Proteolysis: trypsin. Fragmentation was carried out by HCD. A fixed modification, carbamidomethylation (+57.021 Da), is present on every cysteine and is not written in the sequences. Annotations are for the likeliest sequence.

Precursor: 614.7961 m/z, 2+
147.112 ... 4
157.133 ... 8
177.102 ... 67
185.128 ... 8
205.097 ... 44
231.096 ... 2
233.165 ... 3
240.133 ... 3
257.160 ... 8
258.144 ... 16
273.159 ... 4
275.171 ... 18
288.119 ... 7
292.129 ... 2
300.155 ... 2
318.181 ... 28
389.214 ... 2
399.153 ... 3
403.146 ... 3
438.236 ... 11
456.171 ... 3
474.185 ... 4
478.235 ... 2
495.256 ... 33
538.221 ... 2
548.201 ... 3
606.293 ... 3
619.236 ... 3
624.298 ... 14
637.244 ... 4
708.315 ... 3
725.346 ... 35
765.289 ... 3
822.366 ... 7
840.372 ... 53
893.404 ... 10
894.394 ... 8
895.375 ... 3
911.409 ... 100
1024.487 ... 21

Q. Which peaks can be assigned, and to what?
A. 147.112 (y_1) | 275.171 (y_2) | 438.236 (y_3) | 495.256 (y_4) | 624.298 (y_5) | 725.346 (y_6) | 840.372 (y_7) | 911.409 (y_8) | 1024.487 (y_9) | 205.097 (b_2) | 318.181 (b_3) | 389.214 (b_4) | 257.160 (y_2-H2O) | 258.144 (y_2-NH3) | 708.315 (y_6-NH3) | 822.366 (y_7-H2O) | 893.404 (y_8-H2O) | 177.102 (a_2) | 157.133 (int(IA-CO)) | 185.128 (int(IA)) | 231.096 (int(TE)) | 288.119 (int(ADT)) | 292.129 (int(YQ)) | 300.155 (int(IAD)) | 403.146 (int(DTEG))

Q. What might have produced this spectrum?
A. GFIADTEGYQK [99%]

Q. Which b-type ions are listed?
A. b2, b3 and b4.

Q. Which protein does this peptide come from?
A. Aconitate hydratase A (B9G79_05435, A0A1Z3N6I1, Bdellovibrio bacteriovorus), residues 512 to 522.

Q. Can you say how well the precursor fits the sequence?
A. +0.4 ppm, based on a calculated m/z of 614.7959.